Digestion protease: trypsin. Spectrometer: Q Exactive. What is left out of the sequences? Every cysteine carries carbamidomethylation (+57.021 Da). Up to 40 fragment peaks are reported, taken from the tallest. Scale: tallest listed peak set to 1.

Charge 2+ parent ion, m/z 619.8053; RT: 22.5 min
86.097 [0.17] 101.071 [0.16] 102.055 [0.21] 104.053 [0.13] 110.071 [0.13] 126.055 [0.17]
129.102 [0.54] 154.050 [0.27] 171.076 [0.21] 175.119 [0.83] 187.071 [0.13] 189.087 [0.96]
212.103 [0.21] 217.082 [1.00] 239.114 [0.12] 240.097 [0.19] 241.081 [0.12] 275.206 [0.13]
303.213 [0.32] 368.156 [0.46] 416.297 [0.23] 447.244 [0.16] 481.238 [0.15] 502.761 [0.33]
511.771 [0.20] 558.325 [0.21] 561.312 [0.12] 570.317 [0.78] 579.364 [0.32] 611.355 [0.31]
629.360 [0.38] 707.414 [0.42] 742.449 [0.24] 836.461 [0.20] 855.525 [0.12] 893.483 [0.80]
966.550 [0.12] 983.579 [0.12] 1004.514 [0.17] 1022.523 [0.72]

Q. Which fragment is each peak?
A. b2 217.082, a2 189.087, y1 175.119, y7 893.483, y8 1022.523, y5 707.414, y8-H2O++ 502.761, y4 579.364, y2 303.213, y3 416.297, immonium E 102.055, y6 836.461, y8++ 511.771, y8-H2O 1004.514, immonium L/I 86.097, immonium Q 101.071, y7++ 447.244, int(EG) 187.071

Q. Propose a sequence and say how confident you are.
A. SEEGEQYIKR
Confidence in the match: 99%

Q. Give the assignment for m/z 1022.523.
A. The ion y8 accounts for m/z 1022.523: the last 8 residues (EGEQYIKR), charge 1+.

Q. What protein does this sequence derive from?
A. Protein sleepless (DPMN_131817, A0A9D4JBI7), residues 184 to 193.